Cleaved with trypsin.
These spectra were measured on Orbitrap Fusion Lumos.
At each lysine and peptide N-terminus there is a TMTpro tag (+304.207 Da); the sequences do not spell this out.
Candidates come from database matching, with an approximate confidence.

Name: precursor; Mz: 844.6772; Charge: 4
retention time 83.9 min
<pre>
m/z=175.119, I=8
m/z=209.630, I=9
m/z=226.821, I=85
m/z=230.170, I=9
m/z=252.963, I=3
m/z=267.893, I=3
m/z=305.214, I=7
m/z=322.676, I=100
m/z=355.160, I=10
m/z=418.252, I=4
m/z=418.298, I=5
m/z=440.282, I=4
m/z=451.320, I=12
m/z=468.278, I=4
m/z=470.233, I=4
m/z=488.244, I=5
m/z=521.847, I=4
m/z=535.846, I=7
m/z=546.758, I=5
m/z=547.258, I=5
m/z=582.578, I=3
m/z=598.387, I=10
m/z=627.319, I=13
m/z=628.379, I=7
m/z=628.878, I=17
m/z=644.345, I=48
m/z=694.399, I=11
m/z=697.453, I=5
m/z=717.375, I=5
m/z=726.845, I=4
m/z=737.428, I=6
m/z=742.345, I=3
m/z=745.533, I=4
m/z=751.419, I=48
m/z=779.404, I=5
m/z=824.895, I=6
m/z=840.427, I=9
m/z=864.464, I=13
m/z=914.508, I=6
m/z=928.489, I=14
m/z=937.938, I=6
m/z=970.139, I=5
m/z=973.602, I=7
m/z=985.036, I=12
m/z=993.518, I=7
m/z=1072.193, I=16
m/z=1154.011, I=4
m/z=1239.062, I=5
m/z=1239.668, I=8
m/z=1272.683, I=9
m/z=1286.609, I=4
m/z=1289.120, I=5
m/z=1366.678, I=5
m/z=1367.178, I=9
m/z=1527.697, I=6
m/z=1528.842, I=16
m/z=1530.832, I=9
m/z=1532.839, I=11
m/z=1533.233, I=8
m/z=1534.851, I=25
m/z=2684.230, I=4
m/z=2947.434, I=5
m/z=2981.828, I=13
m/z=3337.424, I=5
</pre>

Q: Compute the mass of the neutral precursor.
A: By the relation M = (m/z − 1.00728) × 4, M is 3374.680 Da.

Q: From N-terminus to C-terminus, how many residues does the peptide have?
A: The peptide is 23 residues long.

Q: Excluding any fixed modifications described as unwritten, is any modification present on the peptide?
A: No.

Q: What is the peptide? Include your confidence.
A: YKGLGEMNPEQLWETTMDPESRR
Certainty: 0.99

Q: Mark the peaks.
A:
175.119,y1
209.630,y3++
305.214,cleaved tag
322.676,y5++
355.160,int PEQ
418.252,y3
440.282,a1
468.278,b1
470.233,int PESR
535.846,b4++
546.758,y9++
547.258,y9++ isotope
627.319,y5-NH3
628.878,b6++
644.345,y5
694.399,b7++
742.345,y6-NH3
751.419,b8++
824.895,y13++
840.427,prec-NH3++++
864.464,b10++
928.489,b11++
937.938,y15++
970.139,y22+++
985.036,b12++
1366.678,b18++
1367.178,b18++ isotope

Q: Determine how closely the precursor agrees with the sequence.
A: The calculated m/z equals 844.6794; accordingly, the error equals -2.6 ppm.

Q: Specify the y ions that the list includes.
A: y1, y3, y5, y9, y13, y15 and y22.

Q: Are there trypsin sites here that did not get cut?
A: 2, on the C-terminal side of K2 and R22.

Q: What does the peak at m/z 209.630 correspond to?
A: Assignment for m/z 209.630: y3++, i.e. the last 3 residues (SRR), charge 2+.